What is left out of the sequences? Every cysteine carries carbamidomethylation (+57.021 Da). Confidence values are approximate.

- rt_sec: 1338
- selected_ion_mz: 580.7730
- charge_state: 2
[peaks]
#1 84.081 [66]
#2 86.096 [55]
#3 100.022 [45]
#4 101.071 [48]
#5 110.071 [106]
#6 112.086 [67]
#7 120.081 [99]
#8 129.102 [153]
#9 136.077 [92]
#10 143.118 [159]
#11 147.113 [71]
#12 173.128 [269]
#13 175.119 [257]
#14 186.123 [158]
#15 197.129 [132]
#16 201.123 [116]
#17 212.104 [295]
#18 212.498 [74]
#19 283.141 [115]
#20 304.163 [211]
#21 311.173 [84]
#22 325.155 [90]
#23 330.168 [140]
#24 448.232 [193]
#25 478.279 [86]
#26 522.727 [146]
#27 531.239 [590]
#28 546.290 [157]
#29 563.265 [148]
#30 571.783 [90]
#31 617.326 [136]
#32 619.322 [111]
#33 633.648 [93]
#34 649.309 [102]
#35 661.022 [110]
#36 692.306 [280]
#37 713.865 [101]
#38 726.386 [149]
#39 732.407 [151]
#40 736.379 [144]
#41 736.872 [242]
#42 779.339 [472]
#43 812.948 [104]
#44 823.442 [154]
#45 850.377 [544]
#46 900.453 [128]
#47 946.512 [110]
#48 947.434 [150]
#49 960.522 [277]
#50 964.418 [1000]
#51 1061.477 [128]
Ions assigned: 86.096 is L/I immonium, 112.086 is R-NH3 immonium, 175.119 is y1, 197.129 is b2, 212.104 is int. PN, 283.141 is int. PNA, 311.173 is b3, 448.232 is y3, 522.727 is y9-NH3^2+, 531.239 is y9^2+, 563.265 is y4, 692.306 is y5, 779.339 is y6, 850.377 is y7, 964.418 is y8, 1061.477 is y9
Leading candidate: VPNASEDICR
Match confidence: confident
Calculated mass: 1159.5292 Da
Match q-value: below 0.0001
Source protein: Uncharacterized protein (TGME49_253140, S8F7L6)
Protein positions: 931-940
Protein's organism: Toxoplasma gondii

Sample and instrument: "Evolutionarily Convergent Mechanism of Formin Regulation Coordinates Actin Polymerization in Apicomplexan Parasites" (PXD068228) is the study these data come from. In terms of species, the sample is from Toxoplasma gondii ME49. Conditions of this sample: strain: ME49; extract: in-gel tryptic digest. Proteins were cut into peptides with trypsin. Data acquired on Orbitrap Eclipse.